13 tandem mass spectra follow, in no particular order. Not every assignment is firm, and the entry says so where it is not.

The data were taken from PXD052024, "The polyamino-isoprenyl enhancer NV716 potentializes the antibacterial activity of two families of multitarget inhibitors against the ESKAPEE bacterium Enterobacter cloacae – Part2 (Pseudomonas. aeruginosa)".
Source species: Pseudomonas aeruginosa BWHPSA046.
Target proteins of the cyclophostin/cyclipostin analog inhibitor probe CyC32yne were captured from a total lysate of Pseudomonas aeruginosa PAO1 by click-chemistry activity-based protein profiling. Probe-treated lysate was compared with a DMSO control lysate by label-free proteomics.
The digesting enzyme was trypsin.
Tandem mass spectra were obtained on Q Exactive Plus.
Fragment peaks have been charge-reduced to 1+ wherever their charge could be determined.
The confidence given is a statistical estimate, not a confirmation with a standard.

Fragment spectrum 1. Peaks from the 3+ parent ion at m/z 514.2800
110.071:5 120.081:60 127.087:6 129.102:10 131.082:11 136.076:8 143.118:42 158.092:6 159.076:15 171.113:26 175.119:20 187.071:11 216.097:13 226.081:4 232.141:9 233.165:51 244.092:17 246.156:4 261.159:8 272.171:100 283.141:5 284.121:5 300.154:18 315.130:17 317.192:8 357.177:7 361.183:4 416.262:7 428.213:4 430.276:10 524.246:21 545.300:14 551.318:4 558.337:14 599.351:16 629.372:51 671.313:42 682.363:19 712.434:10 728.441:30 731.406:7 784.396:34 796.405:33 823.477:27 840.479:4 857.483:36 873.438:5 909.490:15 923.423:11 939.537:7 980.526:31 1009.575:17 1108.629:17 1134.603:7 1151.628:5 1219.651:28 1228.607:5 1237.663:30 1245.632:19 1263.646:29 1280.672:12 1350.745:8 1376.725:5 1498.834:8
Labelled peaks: y1 175.119, y3 416.262, y4 545.300, y5 682.363, y6 796.405, y7 909.490, y8 980.526, y9 1151.628, y10 1280.672, b2 261.159, y1-NH3 158.092, y9-NH3 1134.603, y10-NH3 1263.646, y11-NH3 1376.725, a2 233.165, immonium H 110.071, immonium F 120.081
First choice: FIEK[Carbamyl]AINHEIQR
How sure: fairly confident
Modified residues: carbamylation on K4 | Matched intensity: 29% | Protein match: Aspartyl/glutamyl-tRNA(Asn/Gln) amidotransferase subunit B (gatB, Q9HVT7) | Residues: 222-233 | Order not fixed by the main ion series: F1-I2, I10-Q11

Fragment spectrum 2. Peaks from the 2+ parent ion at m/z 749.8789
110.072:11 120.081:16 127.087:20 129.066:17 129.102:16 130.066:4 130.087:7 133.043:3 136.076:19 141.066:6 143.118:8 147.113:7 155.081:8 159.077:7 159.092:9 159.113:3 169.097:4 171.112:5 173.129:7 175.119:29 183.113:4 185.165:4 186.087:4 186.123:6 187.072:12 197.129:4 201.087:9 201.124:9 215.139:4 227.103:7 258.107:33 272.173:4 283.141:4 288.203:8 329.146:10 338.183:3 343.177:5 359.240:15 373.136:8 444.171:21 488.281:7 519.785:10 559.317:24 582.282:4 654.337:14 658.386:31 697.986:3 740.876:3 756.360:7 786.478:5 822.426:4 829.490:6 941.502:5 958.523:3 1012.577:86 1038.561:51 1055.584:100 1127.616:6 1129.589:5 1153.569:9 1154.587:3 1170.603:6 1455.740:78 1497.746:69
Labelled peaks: y1 175.119, y2 288.203, y3 359.240, y4 488.281, y5 559.317, y6 658.386, y7 829.490, y8 958.523, y9 1055.584, y10 1170.603, b2 129.066, b3 258.107, b4 329.146, b5 444.171, y8-NH3 941.502, y9-NH3 1038.561, y9-NH3 2+ 519.785, y10-NH3 1153.569, parent-H2O 2+ 740.876, VA-CO internal 143.118, GE-CO internal 159.077, VA internal 171.112, GE internal 187.072, EA internal 201.087, PE internal 227.103, GEAD internal 373.136
First choice: AGEADPEK[Carbamyl]VAEALR
How sure: fairly confident
Modified residues: carbamylation on K8 | Matched intensity: 48% | Protein match: Leucine-, isoleucine-, valine-, threonine-, and alanine-binding protein (braC, P21175) | Residues: 321-334 | Order not fixed by the main ion series: A1-G2

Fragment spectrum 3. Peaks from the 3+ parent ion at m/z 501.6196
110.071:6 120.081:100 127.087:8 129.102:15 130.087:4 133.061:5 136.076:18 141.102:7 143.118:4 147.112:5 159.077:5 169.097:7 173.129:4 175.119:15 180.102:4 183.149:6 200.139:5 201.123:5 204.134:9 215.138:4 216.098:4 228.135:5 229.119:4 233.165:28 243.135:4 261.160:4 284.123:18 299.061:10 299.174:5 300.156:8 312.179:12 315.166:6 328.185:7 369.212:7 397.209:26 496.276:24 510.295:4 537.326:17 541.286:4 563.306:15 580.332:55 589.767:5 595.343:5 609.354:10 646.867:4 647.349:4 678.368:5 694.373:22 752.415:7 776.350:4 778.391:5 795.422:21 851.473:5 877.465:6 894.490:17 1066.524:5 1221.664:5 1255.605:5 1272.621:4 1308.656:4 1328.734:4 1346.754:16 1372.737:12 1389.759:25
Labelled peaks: y1 175.119, y2 312.179, y4 580.332, y5 694.373, y6 795.422, y7 894.490, y10 1221.664, y12 1389.759, b4 397.209, b5 510.295, b6 609.354, b12 1328.734, y4-NH3 563.306, y6-NH3 778.391, y7-NH3 877.465, y12-NH3 1372.737, a2 183.149, a4 369.212, PAD internal 284.123, ADL internal 300.156, VTN internal 315.166, DLV internal 328.185, PADLV internal 496.276, PADLVV internal 595.343, immonium H 110.071
First choice: LPADLVVTNPK[Carbamyl]HR
How sure: fairly confident
Modified residues: carbamylation on K11 | Matched intensity: 49% | Protein match: Periplasmic nitrate reductase (napA, Q9I4G3) | Residues: 425-437 | Order not fixed by the main ion series: P2-A3, P10-K11

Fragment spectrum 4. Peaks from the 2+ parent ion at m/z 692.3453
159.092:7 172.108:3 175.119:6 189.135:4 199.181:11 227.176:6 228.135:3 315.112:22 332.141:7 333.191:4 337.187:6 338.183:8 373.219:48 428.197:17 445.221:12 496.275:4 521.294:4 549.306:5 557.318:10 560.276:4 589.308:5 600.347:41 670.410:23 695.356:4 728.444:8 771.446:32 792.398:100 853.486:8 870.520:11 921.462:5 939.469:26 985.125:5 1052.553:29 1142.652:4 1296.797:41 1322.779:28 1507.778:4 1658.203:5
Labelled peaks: y1 175.119, y3 333.191, y7 695.356, y8 792.398, y9 939.469, y10 1052.553, b2 332.141, b3 445.221, y9-H2O 921.462, b2-NH3 315.112, b3-NH3 428.197
First choice: K[Carbamyl]C[Carbamidomethyl]LFPAAGYGTR
How sure: fairly confident
Modified residues: carbamylation on K1 and carbamidomethylation on C2 | Matched intensity: 40% | Protein match: UTP--glucose-1-phosphate uridylyltransferase (galU, Q9I291) | Residues: 4-15 | Order not fixed by the main ion series: K1-C2, A6-Y9, G10-T11

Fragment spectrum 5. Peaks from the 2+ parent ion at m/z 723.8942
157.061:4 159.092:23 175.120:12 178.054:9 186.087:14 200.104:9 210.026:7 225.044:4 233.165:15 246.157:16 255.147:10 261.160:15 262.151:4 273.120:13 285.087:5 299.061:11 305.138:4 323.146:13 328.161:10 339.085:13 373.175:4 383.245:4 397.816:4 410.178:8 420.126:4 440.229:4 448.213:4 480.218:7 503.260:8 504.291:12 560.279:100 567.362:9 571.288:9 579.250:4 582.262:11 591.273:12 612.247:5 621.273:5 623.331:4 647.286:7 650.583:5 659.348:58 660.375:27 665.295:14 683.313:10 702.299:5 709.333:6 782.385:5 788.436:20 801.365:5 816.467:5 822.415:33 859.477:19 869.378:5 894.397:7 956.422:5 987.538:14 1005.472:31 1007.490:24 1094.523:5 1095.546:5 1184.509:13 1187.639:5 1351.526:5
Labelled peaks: y1 175.120, y4 504.291, y6 660.375, y7 788.436, y8 859.477, y9 987.538, b2 261.160, b6 659.348, b5-NH3 571.288, a2 233.165, AQQ internal 328.161
First choice: IFAQQAQGVASK[Carbamyl]R
How sure: fairly confident
Modified residues: carbamylation on K12 | Matched intensity: 27% | Order not fixed by the main ion series: I1-F2, A3-Q4, G8-V9, A10-K12

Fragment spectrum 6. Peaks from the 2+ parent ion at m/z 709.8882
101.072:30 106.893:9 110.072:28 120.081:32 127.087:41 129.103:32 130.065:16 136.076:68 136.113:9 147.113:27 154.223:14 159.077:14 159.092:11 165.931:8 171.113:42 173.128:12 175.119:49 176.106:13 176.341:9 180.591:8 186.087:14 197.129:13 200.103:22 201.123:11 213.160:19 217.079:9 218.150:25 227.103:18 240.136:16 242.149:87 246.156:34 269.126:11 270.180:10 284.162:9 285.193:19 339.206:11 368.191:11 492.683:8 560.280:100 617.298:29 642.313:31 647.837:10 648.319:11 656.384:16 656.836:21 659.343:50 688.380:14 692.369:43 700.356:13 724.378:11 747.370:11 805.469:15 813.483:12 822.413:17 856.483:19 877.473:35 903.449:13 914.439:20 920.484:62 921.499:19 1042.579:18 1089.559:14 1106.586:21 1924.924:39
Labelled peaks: y1 147.113, y2 218.150, y6 692.369, y7 805.469, y8 920.484, y10 1106.586, b2 171.113, b3 242.149, y1-H2O 129.103, y2-NH3 201.123, y8-CH4SO 856.483, y8-NH3 903.449, y10-NH3 1089.559, GAA internal 200.103
First choice: LGAASVDLGK[Carbamyl]M[Oxidation]VAK
How sure: fairly confident
Modified residues: carbamylation on K10 and oxidation on M11 | Matched intensity: 29% | Protein match: Glyceraldehyde-3-phosphate dehydrogenase-like protein (gap2, Q02PG5) | Residues: 65-78 | Order not fixed by the main ion series: L1-G2, S5-V6, G9-V12

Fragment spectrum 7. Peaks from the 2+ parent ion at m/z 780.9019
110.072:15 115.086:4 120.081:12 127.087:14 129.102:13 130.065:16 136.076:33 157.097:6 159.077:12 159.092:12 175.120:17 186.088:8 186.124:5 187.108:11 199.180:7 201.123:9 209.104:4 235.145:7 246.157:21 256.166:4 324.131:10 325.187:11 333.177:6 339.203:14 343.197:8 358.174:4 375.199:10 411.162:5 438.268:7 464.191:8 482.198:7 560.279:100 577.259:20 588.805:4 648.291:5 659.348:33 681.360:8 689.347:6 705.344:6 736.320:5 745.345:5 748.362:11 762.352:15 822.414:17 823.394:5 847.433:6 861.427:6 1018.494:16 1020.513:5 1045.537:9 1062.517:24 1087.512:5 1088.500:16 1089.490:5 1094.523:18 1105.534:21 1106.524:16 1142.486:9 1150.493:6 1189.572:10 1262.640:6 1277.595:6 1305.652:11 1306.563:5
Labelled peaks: y1 175.120, y3 375.199, y5 577.259, y6 748.362, y7 847.433, y9 1018.494, y10 1105.534, y12 1305.652, b2 157.097, b3 256.166, b4 343.197, y3-NH3 358.174, y10-H2O 1087.512, y10-NH3 1088.500, b4-H2O 325.187, b5-H2O 438.268, a2 129.102
First choice: GVVSLSGNVK[Carbamyl]SDAER
How sure: fairly confident
Modified residues: carbamylation on K10 | Matched intensity: 24% | Order not fixed by the main ion series: G1-V2, G7-N8, S11-D12, A13-E14

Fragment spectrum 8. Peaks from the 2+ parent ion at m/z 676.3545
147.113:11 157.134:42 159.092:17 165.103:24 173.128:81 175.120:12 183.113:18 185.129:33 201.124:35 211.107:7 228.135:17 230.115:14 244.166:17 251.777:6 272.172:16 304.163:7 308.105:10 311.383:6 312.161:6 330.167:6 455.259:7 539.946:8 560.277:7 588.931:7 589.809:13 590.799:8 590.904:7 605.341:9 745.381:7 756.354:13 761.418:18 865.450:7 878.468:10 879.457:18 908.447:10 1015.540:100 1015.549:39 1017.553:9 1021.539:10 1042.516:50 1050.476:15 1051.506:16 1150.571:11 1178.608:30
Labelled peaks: y1 147.113, y2 244.166, y7 761.418, y8 908.447, y9 1021.539, y10 1150.571, b2 201.124, b3 330.167, b2-H2O 183.113, b3-H2O 312.161, a2 173.128
First choice: TVELM[Oxidation]FEAGLPK picked at isotope +1
How sure: confident
Modified residues: oxidation on M5 | Matched intensity: 27% | Order not fixed by the main ion series: T1-V2, F6-L10

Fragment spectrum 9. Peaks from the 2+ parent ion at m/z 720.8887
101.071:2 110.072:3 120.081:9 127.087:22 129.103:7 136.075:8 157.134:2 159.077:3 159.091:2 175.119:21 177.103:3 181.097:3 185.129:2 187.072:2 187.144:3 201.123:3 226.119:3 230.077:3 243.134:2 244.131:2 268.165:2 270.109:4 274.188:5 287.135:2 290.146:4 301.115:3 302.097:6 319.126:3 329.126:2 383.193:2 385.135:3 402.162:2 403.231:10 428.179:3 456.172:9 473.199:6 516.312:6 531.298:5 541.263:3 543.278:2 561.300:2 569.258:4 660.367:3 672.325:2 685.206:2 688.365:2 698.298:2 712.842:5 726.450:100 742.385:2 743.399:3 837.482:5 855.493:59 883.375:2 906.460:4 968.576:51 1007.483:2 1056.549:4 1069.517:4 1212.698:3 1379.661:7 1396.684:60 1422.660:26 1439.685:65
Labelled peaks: y1 175.119, y2 290.146, y3 403.231, y4 516.312, y6 726.450, y7 855.493, y8 968.576, b2 187.072, b3 302.097, b4 473.199, y7-H2O 837.482, b4-NH3 456.172, b5-NH3 569.258, b6-NH3 698.298, a2 159.077, LE internal 243.134, DK[Carbamyl] internal 287.135, DDK[Carbamyl] internal 402.162
First choice: ADDK[Carbamyl]LEPIILDR
How sure: fairly confident
Modified residues: carbamylation on K4 | Matched intensity: 49% | Protein match: Elongation factor P (efp, Q9HZZ2) | Residues: 56-67 | Order not fixed by the main ion series: A1-D2, P7-I8

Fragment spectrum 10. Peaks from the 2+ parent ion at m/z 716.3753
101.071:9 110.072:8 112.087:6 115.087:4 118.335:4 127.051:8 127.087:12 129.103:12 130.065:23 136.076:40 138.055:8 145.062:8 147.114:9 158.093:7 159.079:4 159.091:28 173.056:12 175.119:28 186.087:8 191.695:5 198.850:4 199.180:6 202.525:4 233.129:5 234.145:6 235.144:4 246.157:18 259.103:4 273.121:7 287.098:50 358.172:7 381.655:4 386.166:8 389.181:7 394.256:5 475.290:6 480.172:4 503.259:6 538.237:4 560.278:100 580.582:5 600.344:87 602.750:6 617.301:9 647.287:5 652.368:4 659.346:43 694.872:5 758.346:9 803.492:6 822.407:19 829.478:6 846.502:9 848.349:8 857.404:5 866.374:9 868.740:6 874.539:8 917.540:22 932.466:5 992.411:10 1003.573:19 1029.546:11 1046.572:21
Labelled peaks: y1 147.114, y2 234.145, y5 475.290, y8 846.502, y9 917.540, y10 1046.572, b2 173.056, b3 287.098, b4 386.166, y1-H2O 129.103, y8-NH3 829.478, y10-NH3 1029.546, a2 145.062, a3 259.103, a4 358.172
First choice: DGNVEATK[Carbamyl]VGALSK
How sure: fairly confident
Modified residues: carbamylation on K8 | Matched intensity: 23% | Protein match: Thioredoxin (trxA, Q9X2T1) | Residues: 84-97 | Order not fixed by the main ion series: D1-G2, T7-V9, G10-L12

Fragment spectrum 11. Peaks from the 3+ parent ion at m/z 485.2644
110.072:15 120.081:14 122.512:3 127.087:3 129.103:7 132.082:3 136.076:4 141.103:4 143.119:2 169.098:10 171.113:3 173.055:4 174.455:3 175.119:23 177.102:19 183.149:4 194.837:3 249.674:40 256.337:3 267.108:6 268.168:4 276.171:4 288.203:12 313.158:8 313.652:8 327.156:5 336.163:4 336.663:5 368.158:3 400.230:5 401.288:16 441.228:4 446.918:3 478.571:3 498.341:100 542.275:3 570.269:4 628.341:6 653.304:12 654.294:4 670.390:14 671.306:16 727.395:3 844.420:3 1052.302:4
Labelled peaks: y1 175.119, y2 288.203, y3 401.288, y4 498.341, y4 2+ 249.674, y6 670.390, b3 441.228, b4 570.269, b5 2+ 336.163, b5-H2O 653.304, b5-H2O 2+ 327.156, a1 177.102, a2 276.171, a4 542.275, parent 2+ 727.395, LG-CO internal 143.119, LG internal 171.113, GD internal 173.055, HE internal 267.108, HET internal 368.158, immonium H 110.072, immonium F 120.081
First choice: [Carbamidomethyl]-FVHETLGDPLLR
How sure: tentative
Other contenders: FVH[Carbamidomethyl]ETLGDPLLR, doubtful
The site of the modification is ambiguous.

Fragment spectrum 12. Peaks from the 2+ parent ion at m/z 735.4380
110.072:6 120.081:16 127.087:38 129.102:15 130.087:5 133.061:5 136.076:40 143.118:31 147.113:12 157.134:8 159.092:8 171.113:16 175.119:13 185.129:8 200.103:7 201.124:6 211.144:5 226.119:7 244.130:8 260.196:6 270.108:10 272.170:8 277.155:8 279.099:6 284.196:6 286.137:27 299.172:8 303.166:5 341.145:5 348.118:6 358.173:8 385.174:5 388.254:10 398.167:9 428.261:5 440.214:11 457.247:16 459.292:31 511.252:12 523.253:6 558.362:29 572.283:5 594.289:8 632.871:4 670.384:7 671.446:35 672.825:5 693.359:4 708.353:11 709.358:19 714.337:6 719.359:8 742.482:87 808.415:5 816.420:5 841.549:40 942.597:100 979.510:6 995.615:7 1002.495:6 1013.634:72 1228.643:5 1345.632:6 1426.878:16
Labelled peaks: y1 147.113, y2 260.196, y3 388.254, y4 459.292, y5 558.362, y6 671.446, y7 742.482, y8 841.549, y9 942.597, y10 1013.634, b2 171.113, b3 286.137, y1-H2O 129.102, y1-NH3 130.087, y10-H2O 995.615, b4-NH3 440.214, b5-NH3 511.252, a2 143.118, AI-CO internal 157.134, AI internal 185.129, AQ internal 200.103, TV internal 201.124, VAI internal 284.196, VAQ internal 299.172, DK[Carbamyl]A internal 358.173
First choice: GIDK[Carbamyl]ATVAIVAQLK
How sure: fairly confident
Modified residues: carbamylation on K4 | Matched intensity: 62% | Protein match: Chaperonin GroEL (groEL, P30718) | Residues: 119-132 | Order not fixed by the main ion series: G1-I2

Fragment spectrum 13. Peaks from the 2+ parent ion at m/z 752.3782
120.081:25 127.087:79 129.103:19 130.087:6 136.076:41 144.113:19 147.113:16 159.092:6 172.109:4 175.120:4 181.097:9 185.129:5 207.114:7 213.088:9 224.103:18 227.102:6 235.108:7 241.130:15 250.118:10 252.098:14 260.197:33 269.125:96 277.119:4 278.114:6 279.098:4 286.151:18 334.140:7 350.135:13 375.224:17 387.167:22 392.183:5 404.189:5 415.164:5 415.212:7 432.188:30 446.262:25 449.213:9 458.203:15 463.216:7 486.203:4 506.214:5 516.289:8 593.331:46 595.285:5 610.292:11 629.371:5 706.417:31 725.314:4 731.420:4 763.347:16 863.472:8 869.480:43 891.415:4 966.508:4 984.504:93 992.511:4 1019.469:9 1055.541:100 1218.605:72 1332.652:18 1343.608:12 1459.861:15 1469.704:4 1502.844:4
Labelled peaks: y1 147.113, y2 260.197, y3 375.224, y4 446.262, y5 593.331, y6 706.417, y7 869.480, y8 984.504, y9 1055.541, y10 1218.605, y11 1332.652, b2 286.151, b3 449.213, y1-H2O 129.103, y1-NH3 130.087, b2-NH3 269.125, b3-NH3 432.188, a1 144.113, YA-CO internal 207.114, YA internal 235.108, NY-CO internal 250.118, NY internal 278.114, DY internal 279.098, FAD internal 334.140, YAD internal 350.135, DYL internal 392.183, ADYL internal 463.216, immonium F 120.081, immonium Y 136.076
First choice: K[Carbamyl]NYADYLFADLK
How sure: fairly confident
Modified residues: carbamylation on K1 | Matched intensity: 70% | Protein match: Small ribosomal subunit protein uS3 (rpsC, Q9HWE1) | Residues: 27-38 | Order not fixed by the main ion series: none